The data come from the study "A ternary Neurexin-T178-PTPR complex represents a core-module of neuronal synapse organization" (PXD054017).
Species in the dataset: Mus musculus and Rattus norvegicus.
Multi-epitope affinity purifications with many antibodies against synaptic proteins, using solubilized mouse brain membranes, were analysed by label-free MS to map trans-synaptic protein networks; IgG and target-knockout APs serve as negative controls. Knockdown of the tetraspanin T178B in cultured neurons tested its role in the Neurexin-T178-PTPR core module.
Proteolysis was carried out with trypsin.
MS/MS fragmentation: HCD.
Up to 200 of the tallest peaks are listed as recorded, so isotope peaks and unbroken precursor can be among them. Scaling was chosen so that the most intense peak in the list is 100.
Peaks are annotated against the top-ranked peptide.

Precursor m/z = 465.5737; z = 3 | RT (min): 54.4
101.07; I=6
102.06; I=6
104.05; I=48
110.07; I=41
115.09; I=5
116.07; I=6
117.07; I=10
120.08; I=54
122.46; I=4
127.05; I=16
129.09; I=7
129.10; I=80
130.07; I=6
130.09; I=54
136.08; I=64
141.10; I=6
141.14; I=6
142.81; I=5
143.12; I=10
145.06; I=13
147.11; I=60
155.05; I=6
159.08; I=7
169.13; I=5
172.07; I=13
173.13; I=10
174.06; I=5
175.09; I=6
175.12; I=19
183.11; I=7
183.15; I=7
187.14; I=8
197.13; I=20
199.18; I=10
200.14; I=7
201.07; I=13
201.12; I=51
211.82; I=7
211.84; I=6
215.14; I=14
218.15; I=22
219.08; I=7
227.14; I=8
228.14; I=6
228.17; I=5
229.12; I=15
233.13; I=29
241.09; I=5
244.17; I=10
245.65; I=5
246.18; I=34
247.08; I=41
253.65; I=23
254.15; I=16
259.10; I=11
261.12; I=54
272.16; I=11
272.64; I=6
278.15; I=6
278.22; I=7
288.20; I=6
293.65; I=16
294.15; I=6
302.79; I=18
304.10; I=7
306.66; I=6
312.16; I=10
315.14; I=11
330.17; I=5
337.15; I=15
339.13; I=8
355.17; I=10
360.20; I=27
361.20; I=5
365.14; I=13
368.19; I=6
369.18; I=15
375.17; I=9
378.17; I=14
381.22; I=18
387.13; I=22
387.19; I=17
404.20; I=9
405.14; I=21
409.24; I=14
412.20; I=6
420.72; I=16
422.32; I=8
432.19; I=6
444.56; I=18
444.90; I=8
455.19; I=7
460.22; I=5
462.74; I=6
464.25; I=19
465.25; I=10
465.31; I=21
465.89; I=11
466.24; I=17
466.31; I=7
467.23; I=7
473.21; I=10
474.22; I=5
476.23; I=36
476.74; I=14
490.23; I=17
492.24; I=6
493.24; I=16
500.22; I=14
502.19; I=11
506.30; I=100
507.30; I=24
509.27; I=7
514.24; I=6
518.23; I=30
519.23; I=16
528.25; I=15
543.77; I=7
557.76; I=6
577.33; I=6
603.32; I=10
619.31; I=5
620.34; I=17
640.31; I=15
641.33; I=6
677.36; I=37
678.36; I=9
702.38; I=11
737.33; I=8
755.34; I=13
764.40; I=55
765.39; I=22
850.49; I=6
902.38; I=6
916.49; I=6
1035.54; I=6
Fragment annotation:
147.11 y_1 +K
246.18 y_2 +V
409.24 y_3 +Y
506.30 y_4 +P
253.65 y_4 2+
620.34 y_5 +N
677.36 y_6 +G
764.40 y_7 +S
1035.54 y_10 +TGL
247.08 b_2 +MD
518.23 b_5 +ITG
129.10 y_1-H2O
130.09 y_1-NH3
228.17 y_2-H2O
603.32 y_5-NH3
916.49 y_9-H2O
509.27 y_10-H2O 2+
500.22 b_5-H2O
219.08 a_2
490.23 a_5
241.09 SGN-H2O internal
254.15 ITG-H2O internal
259.10 SGN internal
272.16 ITG internal
312.16 DIT-H2O internal
330.17 DIT internal
375.17 NPY internal
387.19 DITG internal
432.19 GNPY internal
104.05 immonium M
136.08 immonium Y
507.30 y_4 iso1
678.36 y_6 iso1
765.39 y_7 iso1
Leading candidate: MDITGLSGNPYVK - 0.99
Modifications: none
Elemental formula: C61H99N15O20S
Measured neutral mass: 1393.699 Da
Stretches of unproven order: M1-D2, T4-G5